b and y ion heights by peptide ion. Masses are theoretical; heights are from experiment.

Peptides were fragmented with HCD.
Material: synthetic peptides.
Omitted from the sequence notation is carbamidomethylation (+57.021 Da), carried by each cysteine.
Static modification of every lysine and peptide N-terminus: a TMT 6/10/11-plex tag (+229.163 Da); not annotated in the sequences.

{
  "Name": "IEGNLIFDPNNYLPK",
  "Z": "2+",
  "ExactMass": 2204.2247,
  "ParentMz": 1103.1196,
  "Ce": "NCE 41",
  "peakList": [[343.25,18,"b(1)"],[376.28,17,"y(1)"],[472.30,18,"b(2)"],[473.33,100,"y(2)"],[529.32,7,"b(3)"],[586.41,7,"y(3)"],[643.36,42,"b(4)"],[749.48,2,"y(4)"],[756.45,32,"b(5)"],[863.52,1,"y(5)"],[869.53,17,"b(6)"],[1016.60,5,"b(7)"],[1074.61,3,"y(7)"],[1131.62,17,"b(8)"]]
}

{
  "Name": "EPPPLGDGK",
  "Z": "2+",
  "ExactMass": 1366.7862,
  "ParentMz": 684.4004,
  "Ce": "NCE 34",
  "peakList": [[359.21,93,"b(1)"],[376.28,5,"y(1)"],[408.24,17,"y(6)++"],[433.30,42,"y(2)"],[456.27,20,"b(2)"],[456.77,81,"y(7)++"],[505.30,100,"y(8)++"],[548.32,5,"y(3)"],[553.32,2,"b(3)"],[605.35,14,"y(4)"],[718.43,4,"y(5)"],[815.48,27,"y(6)"],[912.54,21,"y(7)"],[935.50,6,"b(7)"],[1009.59,49,"y(8)"]]
}

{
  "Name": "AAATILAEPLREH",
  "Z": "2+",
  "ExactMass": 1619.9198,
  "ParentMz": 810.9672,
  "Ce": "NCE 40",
  "peakList": [[156.08,59,"y(1)"],[285.12,14,"y(2)"],[301.21,96,"b(1)"],[372.24,92,"b(2)"],[441.22,7,"y(3)"],[443.28,71,"b(3)"],[544.33,100,"b(4)"],[554.30,3,"y(4)"],[651.36,62,"y(5)"],[657.41,74,"b(5)"],[668.91,7,"b(11)++"],[733.43,2,"b(12)++"],[770.50,48,"b(6)"],[780.40,6,"y(6)"],[841.53,30,"b(7)"],[851.44,10,"y(7)"],[964.52,12,"y(8)"],[970.58,24,"b(8)"],[1077.61,6,"y(9)"],[1178.65,6,"y(10)"],[1249.69,7,"y(11)"],[1320.73,9,"y(12)"]]
}

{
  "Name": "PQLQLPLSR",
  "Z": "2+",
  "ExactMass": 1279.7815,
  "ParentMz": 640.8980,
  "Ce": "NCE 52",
  "peakList": [[175.12,71,"y(1)"],[262.15,15,"y(2)"],[327.22,3,"b(1)"],[375.24,3,"y(3)"],[455.28,100,"b(2)"],[472.29,27,"y(4)"],[568.37,45,"b(3)"],[696.42,42,"b(4)"],[713.43,3,"y(6)"],[809.51,6,"b(5)"],[826.51,3,"y(7)"]]
}

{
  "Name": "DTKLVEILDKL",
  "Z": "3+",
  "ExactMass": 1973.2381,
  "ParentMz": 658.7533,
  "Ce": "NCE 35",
  "peakList": [[345.20,30,"b(1)"],[402.26,20,"b(3)++"],[458.80,39,"b(4)++"],[489.36,86,"y(2)"],[508.33,73,"b(5)++"],[572.85,100,"b(6)++"],[604.39,60,"y(3)"],[629.39,43,"b(7)++"],[685.94,37,"b(8)++"],[717.47,54,"y(4)"],[743.45,81,"b(9)++"],[815.53,41,"y(10)++"],[830.55,33,"y(5)"],[959.60,44,"y(6)"],[1058.67,18,"y(7)"]]
}

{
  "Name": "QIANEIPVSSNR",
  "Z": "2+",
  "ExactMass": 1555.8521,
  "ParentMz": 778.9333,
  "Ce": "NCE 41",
  "peakList": [[175.12,41,"y(1)"],[289.16,6,"y(2)"],[358.23,100,"b(1)"],[376.19,8,"y(3)"],[463.23,11,"y(4)"],[471.31,38,"b(2)"],[542.35,25,"b(3)"],[562.29,2,"y(5)"],[656.39,32,"b(4)"],[659.35,49,"y(6)"],[772.43,34,"y(7)"],[785.44,88,"b(5)"],[898.52,33,"b(6)"],[901.47,6,"y(8)"],[1015.52,15,"y(9)"],[1086.55,31,"y(10)"],[1199.64,25,"y(11)"]]
}

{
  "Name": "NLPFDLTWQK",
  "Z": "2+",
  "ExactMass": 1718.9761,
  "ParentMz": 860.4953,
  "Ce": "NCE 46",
  "peakList": [[344.21,100,"b(1)"],[376.28,15,"y(1)"],[457.30,22,"b(2)"],[504.33,11,"y(2)"],[554.35,2,"b(3)"],[690.41,6,"y(3)"],[701.42,2,"b(4)"],[791.46,3,"y(4)"],[816.45,16,"b(5)"],[904.55,2,"y(5)"],[929.53,2,"b(6)"],[1030.58,1,"b(7)"]]
}

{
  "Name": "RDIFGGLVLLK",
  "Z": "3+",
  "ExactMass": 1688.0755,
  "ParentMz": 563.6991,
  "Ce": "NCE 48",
  "peakList": [[193.64,5,"b(1)++"],[251.15,50,"b(2)++"],[307.69,5,"b(3)++"],[376.28,100,"y(1)"],[381.23,5,"b(4)++"],[386.27,9,"b(1)"],[409.74,18,"b(5)++"],[438.25,62,"b(6)++"],[489.36,75,"y(2)"],[494.79,24,"b(7)++"],[501.30,11,"b(2)"],[544.33,6,"b(8)++"],[602.44,34,"y(3)"],[614.38,2,"b(3)"],[701.51,6,"y(4)"],[761.45,1,"b(4)"],[818.47,3,"b(5)"],[875.49,23,"b(6)"],[988.58,10,"b(7)"],[1087.65,3,"b(8)"]]
}

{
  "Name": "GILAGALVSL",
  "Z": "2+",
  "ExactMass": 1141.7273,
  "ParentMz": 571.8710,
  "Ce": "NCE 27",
  "peakList": [[132.10,5,"y(1)"],[219.13,47,"y(2)"],[318.20,8,"y(3)"],[400.28,1,"b(2)"],[431.29,2,"y(4)"],[513.36,3,"b(3)"],[584.40,3,"b(4)"],[641.42,13,"b(5)"],[712.46,86,"b(6)"],[825.54,100,"b(7)"],[924.61,39,"b(8)"]]
}

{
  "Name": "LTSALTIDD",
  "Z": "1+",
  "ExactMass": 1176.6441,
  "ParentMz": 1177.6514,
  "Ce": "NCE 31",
  "peakList": [[249.07,2,"y(2)"],[343.25,40,"b(1)"],[362.16,1,"y(3)"],[444.30,32,"b(2)"],[531.33,46,"b(3)"],[602.37,98,"b(4)"],[715.46,100,"b(5)"],[816.50,86,"b(6)"],[929.59,25,"b(7)"],[1044.61,41,"b(8)"]]
}

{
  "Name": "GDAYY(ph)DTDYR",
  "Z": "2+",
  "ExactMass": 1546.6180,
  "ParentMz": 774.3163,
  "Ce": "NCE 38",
  "peakList": [[175.12,24,"y(1)"],[287.19,4,"b(1)"],[338.18,100,"y(2)"],[402.22,26,"b(2)"],[453.21,2,"y(3)"],[473.26,8,"b(3)"],[554.26,8,"y(4)"],[636.32,8,"b(4)"],[879.35,1,"b(5)"],[994.38,3,"b(6)"],[1146.41,1,"y(8)"],[1210.45,3,"b(8)"],[1373.51,1,"b(9)"]]
}

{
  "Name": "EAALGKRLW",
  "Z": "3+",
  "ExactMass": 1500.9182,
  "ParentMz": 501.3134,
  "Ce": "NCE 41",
  "peakList": [[205.10,32,"y(1)"],[318.18,10,"y(2)"],[359.21,55,"b(1)"],[430.25,100,"b(2)"],[444.78,17,"y(5)++"],[474.28,12,"y(3)"],[514.83,65,"b(6)++"],[536.85,14,"y(7)++"],[572.36,77,"y(8)++"],[592.88,6,"b(7)++"],[614.37,32,"b(4)"],[671.39,19,"b(5)"],[831.54,4,"y(4)"],[888.56,23,"y(5)"],[1001.65,17,"y(6)"],[1072.68,6,"y(7)"],[1143.72,8,"y(8)"]]
}

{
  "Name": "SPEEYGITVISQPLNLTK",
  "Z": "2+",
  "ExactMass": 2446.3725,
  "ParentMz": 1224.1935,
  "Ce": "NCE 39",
  "peakList": [[317.20,88,"b(1)"],[376.28,82,"y(1)"],[477.32,65,"y(2)"],[543.30,29,"b(3)"],[590.41,34,"y(3)"],[672.34,58,"b(4)"],[704.45,39,"y(4)"],[835.40,23,"b(5)"],[892.42,56,"b(6)"],[914.59,100,"y(6)"],[1005.51,32,"b(7)"],[1042.65,7,"y(7)"],[1106.56,28,"b(8)"],[1129.68,22,"y(8)"],[1205.63,22,"b(9)"],[1242.76,14,"y(9)"],[1318.71,14,"b(10)"],[1442.88,6,"y(11)"]]
}